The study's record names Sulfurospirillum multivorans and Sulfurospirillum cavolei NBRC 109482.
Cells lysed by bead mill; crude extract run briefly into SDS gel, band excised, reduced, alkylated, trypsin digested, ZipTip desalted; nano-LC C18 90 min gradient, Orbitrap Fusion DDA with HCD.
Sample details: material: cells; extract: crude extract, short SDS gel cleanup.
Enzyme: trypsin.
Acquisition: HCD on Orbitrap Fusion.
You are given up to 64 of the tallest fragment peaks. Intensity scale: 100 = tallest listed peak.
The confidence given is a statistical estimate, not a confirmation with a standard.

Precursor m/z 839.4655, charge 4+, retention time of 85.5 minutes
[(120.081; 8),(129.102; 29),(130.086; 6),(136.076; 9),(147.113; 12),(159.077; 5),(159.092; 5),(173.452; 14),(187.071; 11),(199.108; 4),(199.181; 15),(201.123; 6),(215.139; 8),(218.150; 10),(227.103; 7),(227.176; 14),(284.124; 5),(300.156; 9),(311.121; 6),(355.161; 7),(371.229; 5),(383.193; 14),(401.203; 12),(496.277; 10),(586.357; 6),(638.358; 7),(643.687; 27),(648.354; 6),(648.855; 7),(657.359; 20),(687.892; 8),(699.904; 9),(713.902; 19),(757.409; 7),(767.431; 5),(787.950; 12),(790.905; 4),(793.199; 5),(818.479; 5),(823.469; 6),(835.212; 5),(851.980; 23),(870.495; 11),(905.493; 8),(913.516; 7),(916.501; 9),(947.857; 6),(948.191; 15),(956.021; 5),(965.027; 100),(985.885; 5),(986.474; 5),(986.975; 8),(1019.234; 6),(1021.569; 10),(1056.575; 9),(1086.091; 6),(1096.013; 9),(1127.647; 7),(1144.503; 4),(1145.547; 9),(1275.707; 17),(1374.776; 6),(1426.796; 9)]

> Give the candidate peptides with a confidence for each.
#1 GEITIKDIWKELPEGASLVGSEFIRPSALAK: confident

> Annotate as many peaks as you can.
965.027 is y19^2, 129.102 is y1-H2O, 643.687 is y19^3, 851.980 is y17^2, 657.359 is b11^2, 713.902 is b12^2, 1275.707 is y12, 948.191 is y26^3 iso1, 383.193 is b4-H2O, 401.203 is b4, 147.113 is y1, 787.950 is y15^2, 870.495 is b8, 187.071 is b2, 218.150 is y2, 496.277 is b5-H2O, 1021.569 is y20^2, 1426.796 is b12, 1056.575 is b9, 300.156 is b3, 916.501 is y18^2, 215.139 is internal IT, 120.081 is imm(F), 687.892 is y13^2, 638.358 is y12^2, 355.161 is internal PEGA, 227.103 is internal PE, 757.409 is b7, 648.855 is b11-H2O^2 iso1, 1019.234 is y28^3, 947.857 is y26^3, 201.123 is y2-NH3, 1086.091 is y21^2, 648.354 is b11-H2O^2, 586.357 is y6, 823.469 is y16^2, 1374.776 is y13, 130.086 is y1-NH3, 159.077 is a2, 159.092 is imm(W), 835.212 is parent-NH3^4, 956.021 is y19-H2O^2, 371.229 is internal KEL, 284.124 is internal PEG, 199.108 is internal PE-CO